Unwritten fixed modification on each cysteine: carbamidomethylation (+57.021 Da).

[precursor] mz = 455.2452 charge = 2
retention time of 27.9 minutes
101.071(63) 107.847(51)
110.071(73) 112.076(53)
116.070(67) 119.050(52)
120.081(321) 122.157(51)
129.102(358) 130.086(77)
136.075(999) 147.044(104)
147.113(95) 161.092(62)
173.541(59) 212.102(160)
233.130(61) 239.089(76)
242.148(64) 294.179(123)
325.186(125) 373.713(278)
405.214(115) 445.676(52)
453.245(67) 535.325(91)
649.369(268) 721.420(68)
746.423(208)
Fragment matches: {"136.075": "immonium Y", "129.102": "y1-18", "120.081": "immonium F", "373.713": "y6^2", "649.369": "y5", "746.423": "y6", "212.102": "PN internal", "325.186": "y5^2", "294.179": "y2", "405.214": "y3-17", "147.113": "y1", "535.325": "y4", "130.086": "y1-17", "453.245": "PNIQ internal", "242.148": "IQ internal", "101.071": "immonium Q", "233.130": "a2"}
Candidate: YPNIQFK (95%)
Modifications: none
Elemental formula: C44H64N10O11
Monoisotopic mass: 908.4756 Da
Precursor error: +0.3 ppm
Matched intensity: 82%
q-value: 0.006
Precursor neutral mass: 908.476 Da
Order taken from the database: I4-Q5

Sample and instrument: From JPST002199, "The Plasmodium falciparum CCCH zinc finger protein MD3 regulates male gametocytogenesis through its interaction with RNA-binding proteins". Recorded for this sample: organism: Plasmodium falciparum. For digestion, trypsin was used. Precursor fragmentation: HCD.